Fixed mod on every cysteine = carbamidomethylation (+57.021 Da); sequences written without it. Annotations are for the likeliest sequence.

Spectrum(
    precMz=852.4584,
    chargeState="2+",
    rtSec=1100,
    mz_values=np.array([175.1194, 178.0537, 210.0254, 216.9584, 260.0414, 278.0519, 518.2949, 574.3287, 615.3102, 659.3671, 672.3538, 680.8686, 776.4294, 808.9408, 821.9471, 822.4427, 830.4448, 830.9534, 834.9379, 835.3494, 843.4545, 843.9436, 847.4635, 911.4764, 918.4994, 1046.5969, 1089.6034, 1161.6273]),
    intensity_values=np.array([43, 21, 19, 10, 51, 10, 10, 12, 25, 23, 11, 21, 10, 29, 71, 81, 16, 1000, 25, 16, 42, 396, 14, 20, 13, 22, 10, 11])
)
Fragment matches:
y_1 +R	175.1194
y_7	776.4294
y_8 +A	847.4635
y_9 +A	918.4994
y_10 +K	1046.5969
y_11 +D	1161.6273
y_12++ +R	659.3671
b_12++	672.3538
y_8-NH3	830.4448
prec-H2O++	843.4545
prec-NH3++	843.9436
Best candidate: [Carbamyl]-LTERDKAANTSLVSR (toss-up, 55%); alternatively LTERDK[Carbamyl]AANTSLVSR (long shot, 15%)
These differ only in where the modification sits.

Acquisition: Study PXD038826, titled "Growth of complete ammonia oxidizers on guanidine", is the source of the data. The sample originates from Candidatus Nitrospira inopinata. Peptides were produced with trypsin as the protease. MS2 spectra: HCD, acquired on Q Exactive HF.